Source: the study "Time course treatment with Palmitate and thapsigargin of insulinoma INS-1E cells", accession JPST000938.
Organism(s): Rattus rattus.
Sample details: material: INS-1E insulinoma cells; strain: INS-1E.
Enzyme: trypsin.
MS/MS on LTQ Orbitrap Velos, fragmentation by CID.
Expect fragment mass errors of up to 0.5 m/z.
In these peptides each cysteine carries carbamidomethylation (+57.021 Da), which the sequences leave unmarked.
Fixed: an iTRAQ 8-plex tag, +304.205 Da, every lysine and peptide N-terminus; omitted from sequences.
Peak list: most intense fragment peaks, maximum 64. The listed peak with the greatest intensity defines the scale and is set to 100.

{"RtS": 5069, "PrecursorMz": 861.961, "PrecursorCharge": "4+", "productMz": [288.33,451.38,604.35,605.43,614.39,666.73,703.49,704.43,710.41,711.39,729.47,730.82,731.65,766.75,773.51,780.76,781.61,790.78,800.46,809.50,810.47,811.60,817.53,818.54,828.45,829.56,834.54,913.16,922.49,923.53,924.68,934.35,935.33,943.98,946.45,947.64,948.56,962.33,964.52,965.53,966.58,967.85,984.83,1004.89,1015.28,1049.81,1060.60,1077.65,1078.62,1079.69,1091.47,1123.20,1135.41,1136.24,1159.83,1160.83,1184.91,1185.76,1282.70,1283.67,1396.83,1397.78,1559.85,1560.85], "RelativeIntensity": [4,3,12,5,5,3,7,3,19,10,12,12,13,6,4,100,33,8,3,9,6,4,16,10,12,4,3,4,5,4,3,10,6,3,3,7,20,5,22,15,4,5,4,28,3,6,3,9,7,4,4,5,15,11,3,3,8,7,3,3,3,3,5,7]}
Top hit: LFEHPLYQGAVPPLTEGDVLFNVNSDIR - 90%
Modifications: only the fixed ones
Molecular formula: C151[13C]7H242N39[15N]O46
Calculated monoisotopic mass: 3443.8032 Da
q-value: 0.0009
From protein: FAM20C (Fam20c, B1WBN7)
Protein positions: 159-186
Neutral mass: 3443.815 Da
Order taken from the database: L1-A10, P12-L14, T15-D18, N24-D26, I27-R28
What each peak is: 288.33 is y(2), 604.35 is y(5), 605.43 is y(5) M+1, 703.49 is y(6), 704.43 is y(6) M+1, 730.82 is b(10)++, 780.76 is b(11)++, 800.46 is y(7)-NH3, 817.53 is y(7), 818.54 is y(7) M+1, 934.35 is b(14)++, 946.45 is y(8)-H2O, 964.52 is y(8), 965.53 is y(8) M+1, 1060.60 is y(9)-NH3, 1077.65 is y(9), 1078.62 is y(9) M+1, 1135.41 is b(18)++, 1184.91 is b(19)++, 1559.85 is b(11), 1560.85 is y(14)-H2O